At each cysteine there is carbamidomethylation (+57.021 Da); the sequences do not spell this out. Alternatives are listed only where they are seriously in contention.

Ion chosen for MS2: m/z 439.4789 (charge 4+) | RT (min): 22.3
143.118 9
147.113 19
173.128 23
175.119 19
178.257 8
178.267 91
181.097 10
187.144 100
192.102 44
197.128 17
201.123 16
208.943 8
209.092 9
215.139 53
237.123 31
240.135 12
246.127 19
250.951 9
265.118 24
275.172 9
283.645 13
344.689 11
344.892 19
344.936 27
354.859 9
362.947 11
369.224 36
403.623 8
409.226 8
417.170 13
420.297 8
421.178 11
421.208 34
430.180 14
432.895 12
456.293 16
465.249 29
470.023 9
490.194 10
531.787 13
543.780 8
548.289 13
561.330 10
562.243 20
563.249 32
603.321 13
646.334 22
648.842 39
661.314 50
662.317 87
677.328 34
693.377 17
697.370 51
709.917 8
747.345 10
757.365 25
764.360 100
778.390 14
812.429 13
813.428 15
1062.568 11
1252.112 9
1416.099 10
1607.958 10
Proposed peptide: YTPPPHHIGKEEPRP
Reliability: 90%
Other possibilities: none
Mods: none
Chemical formula: C80H119N23O22
Calculated mass: 1753.8900 Da
Mass error: -2.0 ppm
Intensity explained: 18%
Cleavages seen: 6 of 14
From protein: NADH dehydrogenase [ubiquinone] iron-sulfur protein 5 (A0A2I3LHV3)
Position in protein: 92-106
Explained peaks: {"237.123": "a2", "265.118": "b2", "354.859": "y9+++", "369.224": "y3", "432.895": "y11+++", "465.249": "y12+++", "531.787": "y9++", "648.842": "y11++", "697.370": "y12++", "812.429": "y7", "1062.568": "y9"}

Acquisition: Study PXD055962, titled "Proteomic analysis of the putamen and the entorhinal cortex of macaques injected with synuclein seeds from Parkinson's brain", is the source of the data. Sample conditions: organism: Papio (baboon). Protein digestion was performed with trypsin. MS instrument: Orbitrap Fusion Lumos | fragmentation: HCD.